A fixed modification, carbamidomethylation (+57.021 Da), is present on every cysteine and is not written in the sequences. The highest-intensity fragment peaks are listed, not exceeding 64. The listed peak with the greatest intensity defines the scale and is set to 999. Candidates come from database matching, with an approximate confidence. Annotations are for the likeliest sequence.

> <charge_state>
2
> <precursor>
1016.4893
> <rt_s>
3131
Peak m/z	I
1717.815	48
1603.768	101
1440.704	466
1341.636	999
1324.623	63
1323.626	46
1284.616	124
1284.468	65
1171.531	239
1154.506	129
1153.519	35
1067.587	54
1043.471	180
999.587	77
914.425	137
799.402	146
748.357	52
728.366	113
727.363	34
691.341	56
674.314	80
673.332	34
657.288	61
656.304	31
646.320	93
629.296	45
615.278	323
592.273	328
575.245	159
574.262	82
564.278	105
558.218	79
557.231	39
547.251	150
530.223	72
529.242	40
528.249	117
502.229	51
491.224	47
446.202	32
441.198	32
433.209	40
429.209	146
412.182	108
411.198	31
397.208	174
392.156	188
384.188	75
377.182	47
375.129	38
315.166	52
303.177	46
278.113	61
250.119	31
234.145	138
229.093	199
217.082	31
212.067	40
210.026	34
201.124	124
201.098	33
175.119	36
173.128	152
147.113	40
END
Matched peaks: 147.113 = y(1) | 173.128 = a(2) | 201.098 = internal-NN-CO | 201.124 = b(2) | 229.093 = internal-NN | 234.145 = y(2) | 250.119 = internal-NY-CO | 278.113 = internal-NY | 315.166 = b(3) | 377.182 = internal-NYV | 392.156 = internal-NNY | 397.208 = y(3) | 411.198 = b(4)-H2O | 412.182 = b(4)-NH3 | 429.209 = b(4) | 491.224 = internal-NNYV | 528.249 = y(4) | 564.278 = a(5) | 574.262 = b(5)-H2O | 575.245 = b(5)-NH3 | 592.273 = b(5) | 615.278 = y(5) | 673.332 = b(6)-H2O | 674.314 = b(6)-NH3 | 691.341 = b(6) | 728.366 = y(6) | 748.357 = b(7) | 799.402 = y(7) | 914.425 = y(8) | 1043.471 = y(9) | 1153.519 = y(10)-H2O | 1154.506 = y(10)-NH3 | 1171.531 = y(10) | 1284.616 = y(11) | 1323.626 = y(12)-H2O | 1324.623 = y(12)-H2O 13C | 1341.636 = y(12) | 1440.704 = y(13) | 1603.768 = y(14) | 1717.815 = y(15)
Candidate: SLNNYVGLQEDALSMYSK, probability 0.99
Elemental formula: C88H138N22O31S | Matched intensity: 82% | From protein: Tyrosine--tRNA ligase (tyrS, P73141) | Organism: Synechocystis sp.

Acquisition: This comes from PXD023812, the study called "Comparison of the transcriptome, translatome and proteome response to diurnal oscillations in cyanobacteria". Sample source (organism): Synechocystis sp. PCC 6803 substr. GT-I. Sample details: strain: PCC 6803 substrain GT-I; material: cells; medium: BG-11; setting: turbidostat photobioreactor, artificial day-night light regime, 7% CO2. Proteins were proteolysed with trypsin. These are HCD spectra acquired on Q Exactive HF.